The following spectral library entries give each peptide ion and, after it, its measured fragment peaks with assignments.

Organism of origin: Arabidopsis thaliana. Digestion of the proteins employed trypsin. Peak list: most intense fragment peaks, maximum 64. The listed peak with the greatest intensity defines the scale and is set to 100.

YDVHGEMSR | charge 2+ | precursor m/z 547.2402
147.112 2
158.091 1 y1-NH3
166.059 4
175.118 6 y1
183.112 6
187.107 3 int DV-CO
195.087 1 int HG
201.123 1
209.140 2 int VH-CO
215.102 1 int DV
220.108 1
228.112 1
233.091 5
235.875 1
237.134 7 int VH
245.124 2 y2-NH3
248.158 1
251.102 8 a2
260.196 1
279.096 19 b2
286.137 1
287.141 5
347.224 1
352.162 1 int DVH
358.659 52 y6++
390.674 2
393.189 10 y3
408.194 15 y7++
442.143 2
465.708 10 y8++
487.230 3 a4
515.223 4 b4
522.230 7 y4
538.733 3
579.253 100 y5
585.787 3
650.852 1
716.311 52 y6
815.386 12 y7
930.413 8 y8
940.412 2
1128.240 2
Match probability: 0.99

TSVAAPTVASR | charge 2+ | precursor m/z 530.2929
143.082 4 int AA
147.113 4
157.098 3
157.134 5
161.092 6 a2
171.100 11
175.122 4 y1
187.108 5 int SV
189.087 16 b2
201.121 4
214.642 4
215.139 9
242.153 5
243.135 9
270.145 19 b3-H2O
288.155 7 b3
295.141 6
300.156 6
310.179 6
315.682 10 y6++
333.189 5 y3
334.850 5
359.195 10 b4
412.217 8 b5-H2O
415.815 5
447.839 6
480.123 6
500.352 5
533.309 6 y5
630.356 100 y6
647.312 8
686.548 7
701.391 39 y7
772.431 69 y8
817.418 20
871.494 15 y9
960.511 6
Match probability: 0.99

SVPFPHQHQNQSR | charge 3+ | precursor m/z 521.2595
149.045 10
159.113 31 a2
167.056 21
175.119 8 y1
181.376 5
187.108 8 b2
206.183 5
216.132 5
217.134 24 int PF-CO
224.354 6
235.119 13 int PH
245.129 9 int PF
266.120 6
267.691 8
299.062 84
301.060 79
344.978 10
346.975 13
361.026 14
416.037 10
417.035 33
504.252 13 y4
517.748 35 y8++
557.760 10 y9-NH3++
566.273 100 y9++
639.810 12 y10++
688.333 36 y11++
769.371 21 y6
897.425 13 y7
Match probability: 0.99